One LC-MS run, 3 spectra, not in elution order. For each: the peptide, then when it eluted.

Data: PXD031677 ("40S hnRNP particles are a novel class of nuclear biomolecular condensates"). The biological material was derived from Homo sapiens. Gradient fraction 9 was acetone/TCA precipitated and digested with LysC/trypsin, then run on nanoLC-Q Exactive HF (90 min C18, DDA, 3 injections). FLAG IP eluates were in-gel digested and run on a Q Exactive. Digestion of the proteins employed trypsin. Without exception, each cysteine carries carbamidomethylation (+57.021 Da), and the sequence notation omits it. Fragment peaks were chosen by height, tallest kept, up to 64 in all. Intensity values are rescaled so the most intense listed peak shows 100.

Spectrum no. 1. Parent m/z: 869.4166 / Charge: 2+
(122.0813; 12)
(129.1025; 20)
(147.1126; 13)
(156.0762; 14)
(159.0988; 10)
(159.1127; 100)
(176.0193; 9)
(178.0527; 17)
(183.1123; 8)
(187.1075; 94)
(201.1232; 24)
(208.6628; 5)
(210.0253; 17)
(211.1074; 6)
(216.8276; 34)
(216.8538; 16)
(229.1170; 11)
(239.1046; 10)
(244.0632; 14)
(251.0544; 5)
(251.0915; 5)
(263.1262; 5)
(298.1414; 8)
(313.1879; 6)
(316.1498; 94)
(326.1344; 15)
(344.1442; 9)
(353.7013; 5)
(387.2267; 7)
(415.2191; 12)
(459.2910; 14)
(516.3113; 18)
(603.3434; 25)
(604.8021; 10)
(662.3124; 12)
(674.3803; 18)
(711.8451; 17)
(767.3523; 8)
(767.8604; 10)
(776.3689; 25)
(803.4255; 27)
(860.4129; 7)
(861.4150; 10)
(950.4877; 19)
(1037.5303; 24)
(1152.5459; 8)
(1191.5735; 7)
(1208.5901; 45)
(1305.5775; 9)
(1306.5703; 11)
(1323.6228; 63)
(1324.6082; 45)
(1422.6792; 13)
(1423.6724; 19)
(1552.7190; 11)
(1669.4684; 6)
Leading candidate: SVEVDGNSFEASGPSKK [99%]
Annotation:
129.1025  y1-H2O
147.1126  y1
159.1127  a2
187.1075  b2
201.1232  internal VE-CO
211.1074  internal VE-H2O
229.1170  internal VE
298.1414  b3-H2O
313.1879  internal PSK
316.1498  b3
326.1344  internal EVD-H2O
344.1442  internal EVD
415.2191  b4
459.2910  y4
516.3113  y5
603.3434  y6
604.8021  y12^2+
662.3124  y13^2+
674.3803  y7
711.8451  y14^2+
767.3523  y15-H2O^2+
767.8604  y15-NH3^2+
776.3689  y15^2+
803.4255  y8
860.4129  parent-H2O^2+
950.4877  y9
1037.5303  y10
1191.5735  y12-NH3
1208.5901  y12
1306.5703  y13-NH3
1323.6228  y13
1422.6792  y14
1423.6724  y14 13C
RT (min): 22.4

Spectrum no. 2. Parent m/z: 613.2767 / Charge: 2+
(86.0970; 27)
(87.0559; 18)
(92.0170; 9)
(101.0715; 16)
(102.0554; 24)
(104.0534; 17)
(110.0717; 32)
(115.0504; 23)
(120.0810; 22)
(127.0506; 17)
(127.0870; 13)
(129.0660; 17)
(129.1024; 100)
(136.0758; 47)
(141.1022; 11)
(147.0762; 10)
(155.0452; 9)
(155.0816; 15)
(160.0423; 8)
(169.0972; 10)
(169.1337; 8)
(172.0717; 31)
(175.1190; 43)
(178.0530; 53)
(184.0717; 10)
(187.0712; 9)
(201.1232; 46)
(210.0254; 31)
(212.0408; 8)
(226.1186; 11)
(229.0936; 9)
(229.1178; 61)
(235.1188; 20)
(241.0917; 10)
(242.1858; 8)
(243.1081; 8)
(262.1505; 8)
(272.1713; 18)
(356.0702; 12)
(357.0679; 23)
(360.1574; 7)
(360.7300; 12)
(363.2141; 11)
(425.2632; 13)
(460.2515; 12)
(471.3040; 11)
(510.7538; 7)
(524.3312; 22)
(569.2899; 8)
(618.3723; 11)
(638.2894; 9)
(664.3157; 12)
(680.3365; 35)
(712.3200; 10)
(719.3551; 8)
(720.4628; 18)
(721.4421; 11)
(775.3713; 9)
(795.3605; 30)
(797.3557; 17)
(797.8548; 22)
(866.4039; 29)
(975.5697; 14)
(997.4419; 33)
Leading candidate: VEMADGYAVDR [99%]
Annotation:
102.0554  immonium E
104.0534  immonium M
136.0758  immonium Y
175.1190  y1
201.1232  a2
229.1178  b2
360.1574  b3
460.2515  y4
680.3365  y6
795.3605  y7
866.4039  y8
997.4419  y9
RT (min): 24.4

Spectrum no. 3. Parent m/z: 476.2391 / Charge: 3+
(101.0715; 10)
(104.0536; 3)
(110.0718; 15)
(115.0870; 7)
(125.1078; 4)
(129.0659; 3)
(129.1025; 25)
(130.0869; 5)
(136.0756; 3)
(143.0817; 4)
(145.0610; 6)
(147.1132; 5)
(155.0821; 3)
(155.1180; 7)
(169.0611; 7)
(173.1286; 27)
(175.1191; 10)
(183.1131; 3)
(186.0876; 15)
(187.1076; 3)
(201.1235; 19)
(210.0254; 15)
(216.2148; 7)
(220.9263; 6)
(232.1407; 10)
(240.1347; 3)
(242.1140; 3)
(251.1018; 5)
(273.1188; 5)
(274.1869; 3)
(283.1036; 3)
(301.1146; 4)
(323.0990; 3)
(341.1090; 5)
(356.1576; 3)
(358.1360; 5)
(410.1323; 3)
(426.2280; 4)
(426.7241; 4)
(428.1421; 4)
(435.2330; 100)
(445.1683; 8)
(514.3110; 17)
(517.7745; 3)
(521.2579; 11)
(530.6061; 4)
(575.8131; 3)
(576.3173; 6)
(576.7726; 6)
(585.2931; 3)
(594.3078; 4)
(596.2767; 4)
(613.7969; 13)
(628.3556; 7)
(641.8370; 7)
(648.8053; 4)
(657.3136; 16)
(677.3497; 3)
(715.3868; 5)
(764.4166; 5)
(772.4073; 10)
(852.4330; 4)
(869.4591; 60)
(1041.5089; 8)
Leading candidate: LSGQGDPGSNPNKR [99%]
Annotation:
101.0715  immonium Q
145.0610  internal SG
155.0821  internal PG
173.1286  a2
175.1191  y1
183.1131  b2-H2O
186.0876  internal GQ
201.1235  b2
240.1347  b3-H2O
242.1140  internal PGS
273.1188  internal SGQ
301.1146  internal QGD
356.1576  internal PGSN
358.1360  internal GQGD
426.2280  y8-H2O^2+
426.7241  y8-NH3^2+
435.2330  y8^2+
514.3110  y4
521.2579  y10^2+
576.7726  y11-NH3^2+
585.2931  y11^2+
613.7969  y12^2+
628.3556  y5
648.8053  y13-NH3^2+
657.3136  y13^2+
715.3868  y6
772.4073  y7
852.4330  y8-NH3
869.4591  y8
1041.5089  y10
RT (min): 11.2